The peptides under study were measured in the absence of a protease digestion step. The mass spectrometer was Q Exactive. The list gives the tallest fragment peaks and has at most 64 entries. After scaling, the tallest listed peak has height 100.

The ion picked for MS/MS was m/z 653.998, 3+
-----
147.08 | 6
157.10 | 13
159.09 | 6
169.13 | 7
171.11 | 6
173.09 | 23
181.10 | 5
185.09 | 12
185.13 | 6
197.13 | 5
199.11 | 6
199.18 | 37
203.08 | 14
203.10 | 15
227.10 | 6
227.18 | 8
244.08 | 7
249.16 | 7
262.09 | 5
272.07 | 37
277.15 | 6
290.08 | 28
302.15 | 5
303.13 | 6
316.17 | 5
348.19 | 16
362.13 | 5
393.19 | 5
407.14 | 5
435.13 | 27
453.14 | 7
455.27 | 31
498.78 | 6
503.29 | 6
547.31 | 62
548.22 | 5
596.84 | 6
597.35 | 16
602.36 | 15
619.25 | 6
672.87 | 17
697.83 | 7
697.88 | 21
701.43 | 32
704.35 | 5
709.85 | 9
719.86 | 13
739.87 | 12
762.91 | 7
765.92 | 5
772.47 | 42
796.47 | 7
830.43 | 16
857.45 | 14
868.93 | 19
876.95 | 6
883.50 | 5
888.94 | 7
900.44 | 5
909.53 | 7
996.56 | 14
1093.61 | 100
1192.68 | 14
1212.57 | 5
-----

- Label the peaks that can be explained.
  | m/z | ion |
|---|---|
| 503.29 | y5 |
| 602.36 | y6 +V |
| 701.43 | y7 +V |
| 772.47 | y8 +A |
| 909.53 | y9 +H |
| 455.27 | y9++ |
| 996.56 | y10 +S |
| 498.78 | y10++ |
| 1093.61 | y11 +P |
| 547.31 | y11++ |
| 1192.68 | y12 +V |
| 596.84 | y12++ |
| 697.88 | y14++ +AM |
| 290.08 | b2 +EC(+57.02) |
| 453.14 | b3 +Y |
| 157.10 | y2-H2O |
| 272.07 | b2-H2O |
| 435.13 | b3-H2O |
| 548.22 | b4-H2O |
| 619.25 | b5-H2O |
| 262.09 | a2 |
| 169.13 | VP-CO internal |
| 171.11 | AV internal |
| 185.09 | PS internal |
| 185.13 | LA internal |
| 197.13 | VP internal |
| 203.08 | AM internal |
| 249.16 | YL-CO internal |
| 277.15 | YL internal |
| 302.15 | AMV internal |
| 316.17 | LAM internal |
| 348.19 | YLA internal |
| 393.19 | PSHA internal |

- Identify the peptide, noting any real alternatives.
  EC(+57.02)YLAMVPSHAVVARTVG, secure, 99%

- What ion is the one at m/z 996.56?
  The ion y10 gives the peak at m/z 996.56; it corresponds to the last 10 residues (SHAVVARTVG), charge 1+.

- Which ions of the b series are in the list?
  b2 and b3.